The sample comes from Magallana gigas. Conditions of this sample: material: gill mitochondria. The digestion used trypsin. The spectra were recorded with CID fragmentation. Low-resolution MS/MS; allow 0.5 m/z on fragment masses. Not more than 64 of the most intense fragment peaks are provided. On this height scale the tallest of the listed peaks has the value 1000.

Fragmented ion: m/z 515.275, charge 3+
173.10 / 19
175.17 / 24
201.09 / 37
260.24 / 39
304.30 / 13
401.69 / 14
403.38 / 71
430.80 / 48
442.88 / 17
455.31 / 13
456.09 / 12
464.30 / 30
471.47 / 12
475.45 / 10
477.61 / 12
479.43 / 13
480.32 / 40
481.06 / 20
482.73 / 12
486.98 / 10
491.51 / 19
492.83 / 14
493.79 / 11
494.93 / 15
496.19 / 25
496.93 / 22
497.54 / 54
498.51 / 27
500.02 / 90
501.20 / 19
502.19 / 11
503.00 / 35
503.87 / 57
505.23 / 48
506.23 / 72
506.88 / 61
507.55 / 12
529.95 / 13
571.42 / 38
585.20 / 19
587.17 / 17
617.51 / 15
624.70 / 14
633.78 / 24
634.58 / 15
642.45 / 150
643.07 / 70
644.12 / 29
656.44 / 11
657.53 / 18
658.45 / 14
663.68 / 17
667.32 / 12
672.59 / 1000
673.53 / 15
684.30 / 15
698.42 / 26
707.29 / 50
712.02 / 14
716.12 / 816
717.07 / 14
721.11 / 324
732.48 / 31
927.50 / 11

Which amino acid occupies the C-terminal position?
That is arginine (R).

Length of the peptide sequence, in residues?
14 residues long.

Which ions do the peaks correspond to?
175.17: y1 +R | 403.38: y3 +VE | 732.48: y6 +DVD | 430.80: y7++ +K | 480.32: y8++ +V | 672.59: y12++ | 716.12: y13++ +S | 201.09: b2 +LS | 464.30: b9++ | 571.42: b11++ +VD

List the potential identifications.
{"LSGNNVVKDVDVER": "very high, 99%"}

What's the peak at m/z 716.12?
The ion observed at m/z 716.12 is y13++. It represents the last 13 residues (SGNNVVKDVDVER), charge 2+.

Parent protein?
Sushi, von Willebrand factor type A, EGF and pentraxin domain-containing protein 1 (A0A8W8JQB4), residues 1736 to 1749.

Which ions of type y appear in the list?
y1, y3, y6, y7, y8, y12 and y13.